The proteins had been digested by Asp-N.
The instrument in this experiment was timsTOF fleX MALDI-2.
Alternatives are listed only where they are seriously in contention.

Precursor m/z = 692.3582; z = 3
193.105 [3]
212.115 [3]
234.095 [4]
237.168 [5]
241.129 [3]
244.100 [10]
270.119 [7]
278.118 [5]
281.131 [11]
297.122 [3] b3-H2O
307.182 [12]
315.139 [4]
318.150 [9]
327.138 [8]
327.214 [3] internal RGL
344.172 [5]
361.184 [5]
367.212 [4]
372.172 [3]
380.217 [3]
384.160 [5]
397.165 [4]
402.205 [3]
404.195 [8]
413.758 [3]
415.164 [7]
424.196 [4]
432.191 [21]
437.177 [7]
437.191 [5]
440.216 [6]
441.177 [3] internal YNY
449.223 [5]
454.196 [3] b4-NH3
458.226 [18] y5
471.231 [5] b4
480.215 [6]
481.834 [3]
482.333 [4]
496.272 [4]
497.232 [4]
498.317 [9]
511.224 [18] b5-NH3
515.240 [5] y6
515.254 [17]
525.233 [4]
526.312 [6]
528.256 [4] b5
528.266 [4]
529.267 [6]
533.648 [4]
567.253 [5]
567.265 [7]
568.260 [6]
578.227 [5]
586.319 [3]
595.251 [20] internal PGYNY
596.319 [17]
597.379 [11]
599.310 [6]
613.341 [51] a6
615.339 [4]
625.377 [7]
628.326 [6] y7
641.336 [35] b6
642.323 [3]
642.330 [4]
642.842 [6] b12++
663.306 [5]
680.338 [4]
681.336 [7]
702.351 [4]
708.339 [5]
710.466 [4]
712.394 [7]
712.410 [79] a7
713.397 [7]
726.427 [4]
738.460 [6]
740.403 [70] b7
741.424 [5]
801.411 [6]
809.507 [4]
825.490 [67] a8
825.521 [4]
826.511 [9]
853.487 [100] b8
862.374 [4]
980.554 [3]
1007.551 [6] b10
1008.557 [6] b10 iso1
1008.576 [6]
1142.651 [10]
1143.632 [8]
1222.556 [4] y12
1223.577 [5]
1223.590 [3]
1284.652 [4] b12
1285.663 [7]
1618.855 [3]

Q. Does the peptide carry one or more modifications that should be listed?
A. Yes. Mods: deamidation on N18.

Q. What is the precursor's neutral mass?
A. From (m/z − 1.00728) × 3 we get 2074.053 Da.

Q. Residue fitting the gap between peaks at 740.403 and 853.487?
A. With a residue mass of 113.084, leucine or isoleucine (L/I) matches the gap of 113.084.

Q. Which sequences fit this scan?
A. DQARGLVLPGYNYLGPGN[+0.9840]GL (0.95)

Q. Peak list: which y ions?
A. y5, y6, y7 and y12.

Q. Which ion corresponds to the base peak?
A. m/z 853.487 = b8; the first 8 residues (DQARGLVL), charge 1+.

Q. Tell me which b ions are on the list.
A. b4, b5, b6, b7, b8, b10 and b12.

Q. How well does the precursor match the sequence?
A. +2.1 ppm, based on a calculated m/z of 692.3567.